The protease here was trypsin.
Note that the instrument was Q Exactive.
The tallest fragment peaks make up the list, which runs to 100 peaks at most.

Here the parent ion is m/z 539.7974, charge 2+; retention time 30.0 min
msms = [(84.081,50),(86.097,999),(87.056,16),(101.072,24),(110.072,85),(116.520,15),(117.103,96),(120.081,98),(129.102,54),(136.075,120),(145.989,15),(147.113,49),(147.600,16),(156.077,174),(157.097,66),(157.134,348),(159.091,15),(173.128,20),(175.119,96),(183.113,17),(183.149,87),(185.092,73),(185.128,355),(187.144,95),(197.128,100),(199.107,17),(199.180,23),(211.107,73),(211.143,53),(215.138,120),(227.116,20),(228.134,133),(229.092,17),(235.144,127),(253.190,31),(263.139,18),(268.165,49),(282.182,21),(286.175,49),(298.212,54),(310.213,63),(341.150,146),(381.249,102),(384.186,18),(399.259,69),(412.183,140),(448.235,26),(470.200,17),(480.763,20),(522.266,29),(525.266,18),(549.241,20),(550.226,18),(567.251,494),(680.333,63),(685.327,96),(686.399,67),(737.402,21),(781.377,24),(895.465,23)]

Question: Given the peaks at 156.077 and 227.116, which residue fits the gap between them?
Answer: Observed 71.039, residue mass 71.037, matched to alanine (A).

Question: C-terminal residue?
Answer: Histidine, written H.

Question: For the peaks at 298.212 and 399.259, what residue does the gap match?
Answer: Difference 101.047, in line with threonine (T) (residue mass 101.048).

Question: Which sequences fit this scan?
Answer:
- ALITLPENAH (confident, 99%)

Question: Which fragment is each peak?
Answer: 86.097 is L/I immonium; 567.251 is y5+; 185.128 is b2+; 157.134 is a2+; 156.077 is y1+; 412.183 is internal-PENA; 215.138 is internal-IT; 381.249 is b4-H2O+; 197.128 is internal-IT-H2O; 187.144 is internal-IT-CO; 183.149 is internal-LP-CO; 110.072 is H immonium; 399.259 is b4+; 680.333 is y6+; 298.212 is b3+; 211.143 is internal-LP; 781.377 is y7+; 227.116 is y2+; 549.241 is y5-H2O+; 550.226 is y5-NH3+; 470.200 is y4+; 87.056 is N immonium

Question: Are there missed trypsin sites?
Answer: No, none.

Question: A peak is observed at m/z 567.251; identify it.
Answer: The m/z 567.251 peak is y5+, meaning the last 5 residues (PENAH), charge 1+.

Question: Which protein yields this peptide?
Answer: DNA topoisomerase 4 subunit A (parC, A0A2T9QBA7), residues 620 to 629.

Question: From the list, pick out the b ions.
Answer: b2, b3 and b4.